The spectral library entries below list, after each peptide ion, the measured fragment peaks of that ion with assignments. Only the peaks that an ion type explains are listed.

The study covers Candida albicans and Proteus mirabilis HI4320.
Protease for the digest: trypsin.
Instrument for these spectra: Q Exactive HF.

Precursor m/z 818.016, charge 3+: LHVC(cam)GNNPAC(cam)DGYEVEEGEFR
(1490.591 1925) = y12 isotope
(1489.594 1880) = y12
(1329.563 1639) = y11
(1295.518 700) = b12
(1214.531 3096) = y10
(1157.511 1144) = y9
(994.456 3838) = y8
(976.436 1190) = y8-H2O
(963.442 1342) = b9
(946.420 707) = b9-NH3
(865.407 5679) = y7
(795.358 10000) = b7
(778.333 2158) = b7-NH3
(766.339 5645) = y6
(748.327 1085) = y6-H2O
(681.320 1648) = b6
(637.298 4795) = y5
(567.273 637) = b5
(510.254 1543) = b4
(508.252 5122) = y4
(501.179 721) = int. PAC(cam)DG
(446.148 919) = int. C(cam)GNN
(444.155 1530) = int. PAC(cam)D
(398.181 564) = b7 2+
(389.666 581) = b7-NH3 2+
(350.219 3489) = b3
(333.086 2446) = int. C(cam)DG
(329.128 1007) = int. PAC(cam)
(322.188 5171) = y2
(305.160 1127) = y2-NH3
(276.065 1582) = int. C(cam)D
(259.093 663) = int. EE
(251.150 5688) = b2
(241.082 562) = int. EE-H2O
(223.155 642) = a2
(221.092 919) = int. GY
(193.097 1011) = int. GY-CO
(187.072 1030) = int. EG
(175.119 3806) = y1
(169.098 987) = int. PA
(158.093 1171) = y1-NH3
(141.102 1111) = int. PA-CO
(136.076 6885) = Y immonium
(133.043 2190) = C(cam) immonium
(120.081 3530) = F immonium
ID confidence: firm